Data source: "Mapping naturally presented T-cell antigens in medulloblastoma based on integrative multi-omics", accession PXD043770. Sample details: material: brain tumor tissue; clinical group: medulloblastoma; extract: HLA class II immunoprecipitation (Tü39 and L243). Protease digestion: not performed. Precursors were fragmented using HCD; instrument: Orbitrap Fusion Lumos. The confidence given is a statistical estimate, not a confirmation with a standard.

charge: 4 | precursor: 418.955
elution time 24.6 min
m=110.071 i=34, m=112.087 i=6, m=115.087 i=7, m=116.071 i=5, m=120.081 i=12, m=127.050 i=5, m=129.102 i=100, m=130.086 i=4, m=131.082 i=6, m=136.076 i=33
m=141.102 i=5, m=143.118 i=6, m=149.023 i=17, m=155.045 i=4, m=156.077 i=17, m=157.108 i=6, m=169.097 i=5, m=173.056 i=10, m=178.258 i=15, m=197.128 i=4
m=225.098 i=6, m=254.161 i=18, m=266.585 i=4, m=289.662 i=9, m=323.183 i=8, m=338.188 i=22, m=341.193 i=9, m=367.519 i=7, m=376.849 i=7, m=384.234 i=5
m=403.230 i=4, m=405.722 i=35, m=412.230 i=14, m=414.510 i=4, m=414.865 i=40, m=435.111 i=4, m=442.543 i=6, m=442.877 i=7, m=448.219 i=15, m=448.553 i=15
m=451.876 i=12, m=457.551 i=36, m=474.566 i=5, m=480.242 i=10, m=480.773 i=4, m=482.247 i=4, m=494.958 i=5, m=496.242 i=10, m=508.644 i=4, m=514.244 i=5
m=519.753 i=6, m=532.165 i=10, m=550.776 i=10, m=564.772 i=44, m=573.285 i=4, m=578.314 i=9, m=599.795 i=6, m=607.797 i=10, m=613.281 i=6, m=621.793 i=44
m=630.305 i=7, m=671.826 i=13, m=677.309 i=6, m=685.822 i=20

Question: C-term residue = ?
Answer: It is glycine (G).

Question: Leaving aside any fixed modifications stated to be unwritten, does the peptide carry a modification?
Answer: No modifications to list.

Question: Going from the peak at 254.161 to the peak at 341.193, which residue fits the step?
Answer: That is a gap of 87.032, so it matches serine (S) (residue mass 87.032).

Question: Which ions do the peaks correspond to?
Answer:
  110.071 imm. H
  112.087 imm. R-NH3
  136.076 imm. Y
  173.056 y(2)-NH3
  254.161 b(2)
  323.183 b(3)-H2O
  341.193 b(3)
  376.849 b(9)+++
  384.234 a(4)
  412.230 b(4)
  414.865 b(10)+++
  457.551 b(11)+++
  496.242 b(8)++
  564.772 b(9)++
  613.281 b(10)-NH3++
  621.793 b(10)++
  677.309 b(11)-NH3++
  685.822 b(11)++

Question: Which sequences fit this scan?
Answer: RPSAYMREHNQLNG
Assignment confidence: 99%
Runners-up: none close